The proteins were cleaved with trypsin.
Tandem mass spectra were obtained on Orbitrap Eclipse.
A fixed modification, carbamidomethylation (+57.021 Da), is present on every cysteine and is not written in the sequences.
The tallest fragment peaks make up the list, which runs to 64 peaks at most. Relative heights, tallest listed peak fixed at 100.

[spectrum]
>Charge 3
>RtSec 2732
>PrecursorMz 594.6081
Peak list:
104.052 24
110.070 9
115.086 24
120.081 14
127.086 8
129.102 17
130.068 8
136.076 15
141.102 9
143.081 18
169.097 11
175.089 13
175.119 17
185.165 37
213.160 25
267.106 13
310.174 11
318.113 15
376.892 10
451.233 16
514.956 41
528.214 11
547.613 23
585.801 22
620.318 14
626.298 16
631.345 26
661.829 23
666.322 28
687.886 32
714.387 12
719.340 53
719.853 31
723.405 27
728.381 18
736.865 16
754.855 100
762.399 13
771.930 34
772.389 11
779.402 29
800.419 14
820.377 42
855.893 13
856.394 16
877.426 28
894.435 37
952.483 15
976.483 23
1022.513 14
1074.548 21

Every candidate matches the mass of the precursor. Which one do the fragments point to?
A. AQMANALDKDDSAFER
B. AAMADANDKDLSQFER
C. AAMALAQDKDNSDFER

Option: B; peptide: AAMADANDKDLSQFER.

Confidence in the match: very high
Labelled peaks:
104.052 immonium M
115.086 a2
120.081 immonium F
143.081 b2
175.119 y1
318.113 int(MAD)
451.233 y3
626.298 y10++
661.829 y11++
666.322 y5
719.340 y12++
754.855 y13++
779.402 y6
820.377 y14++
855.893 y15++
856.394 y15++ isotope
894.435 y7
1022.513 y8